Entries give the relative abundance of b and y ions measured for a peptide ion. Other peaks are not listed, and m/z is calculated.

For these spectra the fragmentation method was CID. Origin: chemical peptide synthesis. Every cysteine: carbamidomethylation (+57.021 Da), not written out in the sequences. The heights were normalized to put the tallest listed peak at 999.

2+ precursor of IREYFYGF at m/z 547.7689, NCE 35
1. 166.086/200 y1
2. 223.108/480 y2
3. 270.192/60 b2
4. 355.187/30 b5++
5. 386.171/360 y3
6. 399.235/30 b3
7. 436.719/40 b6++
8. 465.229/220 b7++
9. 491.227/30 y7++
10. 533.239/130 y4
11. 562.298/150 b4
12. 709.367/509 b5
13. 825.345/70 y6
14. 872.430/999 b6
15. 929.452/559 b7

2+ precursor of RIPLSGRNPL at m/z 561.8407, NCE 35
1. 229.155/195 y2
2. 270.192/130 b2
3. 284.184/22 b5++
4. 343.198/141 y3
5. 390.746/652 b7++
6. 427.248/87 y8++
7. 447.767/999 b8++
8. 480.329/65 b4
9. 483.790/33 y9++
10. 496.293/206 b9++
11. 556.320/22 y5
12. 567.361/33 b5
13. 624.383/54 b6
14. 643.352/98 y6
15. 756.436/22 y7
16. 780.484/65 b7
17. 853.489/608 y8
18. 966.573/206 y9

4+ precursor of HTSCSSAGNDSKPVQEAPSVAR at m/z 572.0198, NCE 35
1. 243.592/10 b4++
2. 246.156/20 y2
3. 265.158/200 y5++
4. 287.108/20 b5++
5. 300.677/30 y6++
6. 326.146/10 b3
7. 330.624/10 b6++
8. 345.224/20 y3
9. 366.142/40 b7++
10. 394.653/60 b8++
11. 429.227/40 y8++
12. 432.257/60 y4
13. 443.854/30 b13+++
14. 451.675/20 b9++
15. 476.877/30 b14+++
16. 478.762/20 y9++
17. 486.177/40 b4
18. 499.927/100 y14+++
19. 509.188/120 b10++
20. 518.934/170 y15+++
21. 527.288/40 y10++
22. 529.309/999 y5
23. 542.613/90 y16+++
24. 552.704/80 b11++
25. 562.578/559 b16+++
26. 591.336/30 y11++
27. 600.346/90 y6
28. 616.752/40 b12++
29. 618.608/10 b18+++
30. 634.852/140 y12++
31. 653.978/20 y19+++
32. 660.241/80 b6
33. 692.365/130 y13++
34. 704.320/20 b21+++
35. 714.812/80 b14++
36. 716.671/10 y21+++
37. 729.389/120 y7
38. 731.278/130 b7
39. 749.386/160 y14++
40. 777.897/240 y15++
41. 778.842/180 b15++
42. 788.299/50 b8
43. 813.416/50 y16++
44. 843.363/340 b16++
45. 857.448/10 y8
46. 878.881/220 b17++
47. 1104.401/20 b11

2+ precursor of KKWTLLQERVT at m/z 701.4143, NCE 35
1. 257.197/80 b2
2. 375.235/100 y3
3. 443.277/70 b3
4. 504.278/130 y4
5. 514.300/20 b8++
6. 544.324/70 b4
7. 592.351/340 b9++
8. 632.336/370 y5
9. 637.367/999 y10++
10. 641.885/779 b10++
11. 657.408/220 b5
12. 745.420/410 y6
13. 770.492/150 b6
14. 858.504/240 y7
15. 898.551/90 b7
16. 959.552/519 y8
17. 1027.594/90 b8
18. 1145.631/919 y9
19. 1183.695/10 b9
20. 1273.726/80 y10

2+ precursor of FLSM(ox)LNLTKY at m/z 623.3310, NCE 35
1. 182.081/190 y1
2. 261.160/379 b2
3. 310.176/327 y2
4. 348.192/34 b3
5. 376.221/34 y6++
6. 411.224/224 y3
7. 449.739/34 y7++
8. 493.255/293 y8++
9. 495.227/121 b4
10. 524.308/672 y4
11. 532.794/999 b9++
12. 549.797/103 y9++
13. 608.311/172 b5
14. 638.351/155 y5
15. 722.354/190 b6
16. 751.435/103 y6
17. 835.438/172 b7
18. 898.470/103 y7
19. 936.486/655 b8
20. 985.502/706 y8
21. 1064.581/603 b9

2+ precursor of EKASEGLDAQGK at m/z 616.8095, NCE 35
1. 204.134/74 y2
2. 258.145/130 b2
3. 316.174/19 y6++
4. 329.182/148 b3
5. 332.193/74 y3
6. 344.685/55 y7++
7. 358.185/55 b7++
8. 403.230/518 y4
9. 409.206/37 y8++
10. 416.214/19 b4
11. 451.217/92 b9++
12. 488.241/148 y10++
13. 518.257/370 y5
14. 543.757/314 b11++
15. 545.257/314 b5
16. 552.288/555 y11++
17. 602.278/407 b6
18. 631.341/185 y6
19. 688.362/721 y7
20. 715.362/92 b7
21. 817.405/222 y8
22. 830.389/296 b8
23. 904.437/500 y9
24. 975.474/999 y10
25. 1029.485/55 b10
26. 1086.506/130 b11
27. 1103.569/74 y11

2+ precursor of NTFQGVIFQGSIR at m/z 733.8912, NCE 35
1. 216.098/30 b2
2. 288.203/40 y2
3. 363.166/110 b3
4. 375.235/60 y3
5. 432.257/380 y4
6. 491.225/90 b4
7. 548.246/50 b5
8. 552.812/30 y10++
9. 560.315/260 y5
10. 626.346/519 y11++
11. 647.315/250 b6
12. 676.870/20 y12++
13. 707.383/759 y6
14. 760.399/150 b7
15. 820.468/999 y7
16. 907.467/70 b8
17. 919.536/130 y8
18. 976.557/549 y9
19. 1035.526/140 b9
20. 1092.547/40 b10
21. 1104.616/190 y10
22. 1179.579/50 b11
23. 1251.684/70 y11
24. 1292.663/40 b12

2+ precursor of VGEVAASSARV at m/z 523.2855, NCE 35
1. 157.097/22 b2
2. 274.187/87 y2
3. 286.140/304 b3
4. 331.185/22 y7++
5. 345.224/152 y3
6. 380.719/87 y8++
7. 385.208/456 b4
8. 432.257/391 y4
9. 445.241/304 y9++
10. 456.245/739 b5
11. 464.746/739 b10++
12. 473.751/500 y10++
13. 519.289/152 y5
14. 590.326/869 y6
15. 614.314/109 b7
16. 661.363/999 y7
17. 701.346/43 b8
18. 760.431/261 y8
19. 772.384/22 b9
20. 889.474/43 y9
21. 928.485/65 b10
22. 946.495/43 y10

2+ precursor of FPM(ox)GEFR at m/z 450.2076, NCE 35
1. 245.128/60 b2
2. 322.187/170 y2
3. 328.147/110 y5++
4. 376.673/999 y6++
5. 392.164/20 b3
6. 508.251/140 y4
7. 578.228/90 b5
8. 655.287/190 y5
9. 752.340/30 y6

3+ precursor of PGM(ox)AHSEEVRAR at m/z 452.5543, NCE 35
1. 155.081/80 b2
2. 251.166/999 y4++
3. 302.117/120 b3
4. 315.688/160 y5++
5. 373.154/80 b4
6. 380.209/120 y6++
7. 423.725/320 y7++
8. 492.254/519 y8++
9. 510.213/40 b5
10. 527.773/759 y9++
11. 591.272/80 b11++
12. 601.291/280 y10++
13. 630.368/759 y5
14. 855.330/160 b8

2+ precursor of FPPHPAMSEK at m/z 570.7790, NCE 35
1. 245.128/130 b2
2. 324.169/40 b6++
3. 342.181/20 b3
4. 363.187/20 y3
5. 400.192/70 y7++
6. 448.718/360 y8++
7. 479.240/110 b4
8. 494.228/20 y4
9. 497.245/679 y9++
10. 565.265/20 y5
11. 647.330/30 b6
12. 662.318/330 y6
13. 778.370/30 b7
14. 799.377/110 y7
15. 896.429/999 y8
16. 993.482/30 y9
17. 994.445/50 b9

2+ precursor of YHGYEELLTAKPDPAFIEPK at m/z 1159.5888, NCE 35
1. 373.208/10 y3
2. 486.292/30 y4
3. 521.214/20 b4
4. 633.361/40 y5
5. 650.257/30 b5
6. 770.443/70 y14++
7. 779.299/70 b6
8. 801.451/999 y7
9. 843.412/20 b15++
10. 892.384/210 b7
11. 899.485/60 y16++
12. 916.477/40 y8
13. 973.488/40 b17++
14. 1005.468/420 b8
15. 1009.528/250 y18++
16. 1013.530/500 y9
17. 1038.010/370 b18++
18. 1078.057/20 y19++
19. 1086.536/20 b19++
20. 1106.515/210 b9
21. 1141.625/350 y10
22. 1177.552/310 b10
23. 1212.662/170 y11
24. 1305.647/190 b11
25. 1313.710/260 y12
26. 1426.794/120 y13
27. 1517.727/789 b13
28. 1539.878/60 y14
29. 1668.921/40 y15
30. 1685.817/20 b15
31. 1797.963/20 y16
32. 1832.885/20 b16
33. 1945.969/60 b17

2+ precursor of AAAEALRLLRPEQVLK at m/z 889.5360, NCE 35
1. 487.324/125 y4
2. 646.378/874 b12++
3. 683.383/250 b7
4. 710.407/250 b13++
5. 713.419/624 y6
6. 718.459/999 y12++
7. 759.941/250 b14++
8. 796.468/250 b8
9. 816.483/999 b15++
10. 869.520/375 y7
11. 909.552/250 b9
12. 982.604/125 y8
13. 1065.653/375 b10
14. 1095.688/250 y9
15. 1291.748/250 b12